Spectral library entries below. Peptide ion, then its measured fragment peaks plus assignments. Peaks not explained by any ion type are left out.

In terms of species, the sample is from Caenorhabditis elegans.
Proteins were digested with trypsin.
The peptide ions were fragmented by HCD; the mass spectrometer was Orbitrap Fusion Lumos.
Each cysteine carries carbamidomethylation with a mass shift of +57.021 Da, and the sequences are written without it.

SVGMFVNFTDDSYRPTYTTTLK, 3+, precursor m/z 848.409
120.081/28 (imm F)
129.103/19 (y1-18)
147.113/18 (y1)
159.113/100 (a2)
187.108/40 (b2)
189.070/13 (internal GM)
244.130/98 (b3)
260.200/16 (y2)
336.140/39 (internal GMF)
357.162/11 (b4-18)
361.246/23 (y3)
375.174/11 (b4)
462.295/11 (y4)
504.231/13 (b5-18)
665.858/15 (y11(2+))
723.371/19 (y12(2+))
831.409/31 (y14(2+))
904.946/39 (y15(2+))
907.481/14 (y8-17)
924.501/16 (y8)
953.459/18 (y16-17(2+))
961.964/88 (y16(2+))
1011.498/55 (y17(2+))
1085.033/35 (y18(2+))
1085.535/63 (y18(2+) 13C)
1179.064/30 (y20(2+))
1330.706/20 (y11)
1445.726/18 (y12)
Probability: 0.99